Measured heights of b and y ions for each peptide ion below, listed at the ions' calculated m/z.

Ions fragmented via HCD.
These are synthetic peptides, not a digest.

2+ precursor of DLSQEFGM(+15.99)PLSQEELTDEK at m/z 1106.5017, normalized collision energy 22
(1288.627 999) y11
(924.377 527) b8
(1078.490 340) y9
(1492.684 285) y13
(492.230 241) y4
(573.251 241) b5
(992.446 220) y17++
(1639.752 176) y14
(720.320 165) b6
(391.182 154) y3
(1134.514 143) b10
(605.314 121) y5
(863.399 110) y7
(948.930 110) y16++
(777.341 99) b7
(991.458 99) y8
(276.155 88) y2
(734.357 88) y6
(1435.662 77) y12
(229.118 55) b2
(884.901 55) y15++
(1768.795 55) y15
(444.209 44) b4
(1221.546 44) b11
(1720.773 44) b15
(147.113 33) y1
(820.380 33) y14++
(1349.604 33) b12
(1607.689 33) b14
(316.150 22) b3
(1191.574 22) y10
(1478.647 22) b13
(1821.821 22) b16

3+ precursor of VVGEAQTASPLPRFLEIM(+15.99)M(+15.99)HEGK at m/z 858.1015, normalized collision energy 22
(908.958 999) y15++
(1187.580 999) y21++
(995.000 866) y17++
(1094.548 666) y19++
(865.442 599) y14++
(944.476 599) y16++
(1059.030 599) y18++
(199.144 400) b2
(584.304 266) b6
(756.389 266) b8
(760.373 266) y12++
(843.421 266) b9
(385.208 200) b4
(456.245 200) b5
(685.352 133) b7
(1159.069 133) y20++
(1185.085 67) b21++

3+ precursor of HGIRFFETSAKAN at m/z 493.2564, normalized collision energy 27
(670.852 999) y12++
(573.788 710) b10++
(133.061 638) y1
(637.836 554) b11++
(538.270 505) b9++
(204.098 445) y2
(673.354 445) b12++
(444.230 325) b7++
(494.754 277) b8++
(1146.569 205) b10
(642.341 193) y11++
(195.088 169) b2
(591.310 156) y6
(490.262 120) y5
(379.708 108) b6++
(332.193 96) y3
(887.452 96) b7
(232.640 60) b4++
(403.230 60) y4
(720.352 48) y7
(1075.532 48) b9
(308.172 36) b3
(585.799 36) y10++
(758.410 36) b6
(988.500 36) b8
(296.158 24) y6++
(306.174 24) b5++

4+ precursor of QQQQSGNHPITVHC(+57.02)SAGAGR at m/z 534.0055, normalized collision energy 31
(613.309 999) y12++
(678.299 799) y7
(518.268 639) y6
(540.927 519) y16+++
(408.182 300) y8++
(431.236 300) y5
(508.241 260) y10++
(815.358 240) y8
(360.199 220) y4
(339.653 170) y7++
(409.208 170) y12+++
(257.124 150) b2
(454.895 130) y13+++
(1015.474 120) y10
(511.916 110) y15+++
(564.783 110) y11++
(583.613 100) y17+++
(810.887 100) y16++
(457.717 70) y9++
(175.119 60) y1
(385.183 60) b3
(681.838 60) y13++
(914.426 60) y9
(1225.611 60) y12
(767.371 40) y15++
(626.299 30) y18+++

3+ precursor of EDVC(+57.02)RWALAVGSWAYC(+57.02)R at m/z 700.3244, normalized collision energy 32
(899.383 999) y7
(569.250 460) y4
(1101.515 340) b9
(755.329 280) y5
(498.213 260) y3
(917.393 250) b7
(998.451 250) y8
(842.361 240) y6
(1030.477 170) b8
(515.742 120) b8++
(1069.488 120) y9
(175.119 110) y1
(551.261 110) b9++
(459.200 100) b7++
(335.150 70) y2
(245.077 60) b2
(450.195 60) y7++
(1200.583 60) b10
(1182.572 40) y10
(660.277 30) b5
(798.399 30) y13++
(1257.604 30) b11
(1344.636 30) b12
(927.948 20) y15++
(423.682 10) b6++
(846.356 10) b6
(878.414 10) y14++

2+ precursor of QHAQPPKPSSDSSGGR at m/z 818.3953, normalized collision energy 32
(1171.570 999) y12
(586.289 310) y12++
(849.370 270) y9
(337.162 250) b3
(463.226 190) y5
(465.220 180) b4
(266.125 150) b2
(1074.517 140) y11
(1370.666 130) y14
(754.366 80) y15++
(1299.629 70) y13
(977.465 50) y10
(685.837 40) y14++
(1173.565 40) b11

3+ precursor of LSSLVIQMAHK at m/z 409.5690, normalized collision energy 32
(727.392 999) y6
(201.123 719) b2
(284.172 589) y2
(826.460 539) y7
(614.308 470) y5
(486.249 420) y4
(288.155 380) b3
(147.113 280) y1
(355.209 260) y3
(364.200 100) y6++
(413.734 90) y7++
(401.239 80) b4
(939.544 80) y8
(500.308 70) b5
(470.276 30) y8++
(513.792 30) y9++
(307.658 20) y5++
(557.308 20) y10++

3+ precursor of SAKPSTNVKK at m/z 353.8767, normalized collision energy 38
(275.208 999) y2
(147.113 788) y1
(676.399 500) y6
(773.452 480) y7
(374.276 403) y3
(471.256 365) b5
(159.076 269) b2
(488.319 250) y4
(589.367 230) y5
(387.229 211) y7++
(287.171 115) b3

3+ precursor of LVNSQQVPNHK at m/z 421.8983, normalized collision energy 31
(495.267 999) y4
(147.113 260) y1
(594.336 230) y5
(284.172 210) y2
(213.160 160) b2
(575.802 140) y10++
(526.268 110) y9++
(398.215 100) y3
(469.246 80) y8++
(722.394 80) y6
(542.293 70) b5
(670.352 60) b6
(327.203 50) b3
(850.453 50) y7
(937.485 50) y8
(559.291 40) b10++
(248.137 30) y4++
(425.730 30) y7++

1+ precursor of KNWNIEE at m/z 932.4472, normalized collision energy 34
(429.224 999) b3
(656.352 623) b5
(543.267 428) b4
(243.145 415) b2
(785.394 195) b6
(277.103 143) y2
(390.187 130) y3
(690.309 91) y5
(504.230 65) y4
(148.060 26) y1
(804.352 26) y6